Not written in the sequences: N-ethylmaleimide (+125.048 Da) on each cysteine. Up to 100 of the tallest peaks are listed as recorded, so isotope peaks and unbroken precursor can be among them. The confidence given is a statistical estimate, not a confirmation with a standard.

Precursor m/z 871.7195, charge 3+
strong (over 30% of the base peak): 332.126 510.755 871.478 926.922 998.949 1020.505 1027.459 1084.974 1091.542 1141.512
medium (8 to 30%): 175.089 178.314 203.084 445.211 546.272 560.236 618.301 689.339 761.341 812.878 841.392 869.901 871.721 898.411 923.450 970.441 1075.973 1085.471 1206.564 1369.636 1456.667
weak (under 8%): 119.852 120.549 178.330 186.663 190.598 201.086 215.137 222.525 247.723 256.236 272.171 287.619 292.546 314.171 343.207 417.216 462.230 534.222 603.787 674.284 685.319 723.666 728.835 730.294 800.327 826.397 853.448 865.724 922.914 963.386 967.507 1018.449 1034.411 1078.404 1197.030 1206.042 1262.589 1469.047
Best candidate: MAELN(deam)GGSGGGGPASYDAPPHAGMSAPR
Reliability: high
Formula: C108H165N33O39S2
Calculated monoisotopic mass: 2612.1384 Da
Backbone bonds with an ion: 22 of 27
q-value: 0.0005
Protein match: ATP-dependent RNA helicase (FGENESH: predicted gene_13.221, A0A0K3CPZ5)
Order not shown by the fragments: M1-A2, P13-A14, G23-S25, P27-R28
Assigned peaks: 272.171: y2; 343.207: y3; 618.301: y6; 689.339: y7; 826.397: y8; 923.450: y9; 462.230: y9^2; 1020.505: y10; 510.755: y10^2; 1091.542: y11; 546.272: y11^2; 1206.564: y12; 603.787: y12^2; 1369.636: y13; 685.319: y13^2; 1456.667: y14; 728.835: y14^2; 812.878: y16^2; 841.392: y17^2; 869.901: y18^2; 898.411: y19^2; 926.922: y20^2; 970.441: y21^2; 998.949: y22^2; 1027.459: y23^2; 1084.974: y24^2; 1141.512: y25^2; 761.341: y25^3; 1206.042: y26^2; 203.084: b2; 332.126: b3; 445.211: b4; 560.236: b5; 674.284: b7; 1018.449: y23-H2O^2; 1075.973: y24-H2O^2; 1197.030: y26-H2O^2; 800.327: b9-H2O; 175.089: a2; 417.216: a4; 865.724: precursor-H2O^3; 871.721: precursor^3; 201.086: int(AE); 314.171: int(AEL); 534.222: int(PASYD); 1085.471: y24^2 isotope

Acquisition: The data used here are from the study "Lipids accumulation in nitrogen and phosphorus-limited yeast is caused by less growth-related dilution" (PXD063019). Organisms in this study: Yarrowia lipolytica and Rhodotorula toruloides. Recorded for this sample: strain: IFO0880; material: cells; method: label-free data-dependent acquisition, Orbitrap Fusion Lumos. The digest was prepared with trypsin. Fragmented using HCD.